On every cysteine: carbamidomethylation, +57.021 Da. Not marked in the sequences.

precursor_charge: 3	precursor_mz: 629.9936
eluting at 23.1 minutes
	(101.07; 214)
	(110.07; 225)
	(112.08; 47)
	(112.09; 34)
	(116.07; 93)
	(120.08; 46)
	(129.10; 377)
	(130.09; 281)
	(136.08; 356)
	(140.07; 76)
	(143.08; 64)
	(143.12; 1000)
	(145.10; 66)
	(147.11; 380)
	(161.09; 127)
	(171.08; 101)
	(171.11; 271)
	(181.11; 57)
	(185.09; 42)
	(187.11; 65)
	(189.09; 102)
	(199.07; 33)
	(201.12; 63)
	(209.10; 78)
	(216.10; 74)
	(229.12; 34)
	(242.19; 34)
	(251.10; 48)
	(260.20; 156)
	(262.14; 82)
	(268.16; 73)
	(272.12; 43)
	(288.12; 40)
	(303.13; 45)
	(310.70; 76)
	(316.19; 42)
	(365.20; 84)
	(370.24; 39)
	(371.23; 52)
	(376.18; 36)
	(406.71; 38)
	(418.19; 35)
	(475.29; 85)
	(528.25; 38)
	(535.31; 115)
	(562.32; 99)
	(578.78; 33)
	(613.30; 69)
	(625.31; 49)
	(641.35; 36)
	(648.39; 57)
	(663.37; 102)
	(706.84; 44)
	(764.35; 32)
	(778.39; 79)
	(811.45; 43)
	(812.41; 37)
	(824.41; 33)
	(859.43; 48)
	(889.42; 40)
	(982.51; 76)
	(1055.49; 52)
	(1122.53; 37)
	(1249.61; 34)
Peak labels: 147.11 is y1 +K; 260.20 is y2 +L; 475.29 is y4 +SQ; 562.32 is y5 +S; 663.37 is y6 +T; 778.39 is y7 +D; 859.43 is y15++; 171.11 is b2 +GI; 535.31 is b5 +AHR; 268.16 is b5++; 648.39 is b6 +I; 811.45 is b7 +Y; 982.51 is b9 +GN; 613.30 is b11++ +QD; 129.10 is y1-H2O; 130.09 is y1-NH3; 242.19 is y2-H2O; 370.24 is y3-H2O; 371.23 is y3-NH3; 889.42 is y8-NH3; 316.19 is b6-NH3++; 143.12 is a2; 161.09 is int(TS-CO); 171.08 is int(TS-H2O); 181.11 is int(AH-CO); 189.09 is int(TS); 209.10 is int(AH); 216.10 is int(SQ); 303.13 is int(SSQ); 365.20 is int(AHR); 101.07 is imm. Q; 110.07 is imm. H; 112.09 is imm. R-NH3; 136.08 is imm. Y
Match: GIAHRIYGNQDTSSQLK, 0.99
Bond coverage: 11 of 16; Neutral mass: 1886.959 Da; Residues the ladder does not order: G1-I2, A3-R5, G8-N9, S14-Q15

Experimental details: Organism(s): Equus caballus. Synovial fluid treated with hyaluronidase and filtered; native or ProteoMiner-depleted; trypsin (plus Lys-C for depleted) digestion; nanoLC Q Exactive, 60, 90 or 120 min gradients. Recorded for this sample: material: synovial fluid; extract: ProteoMiner depleted. Digest: trypsin. Data acquired on Q Exactive.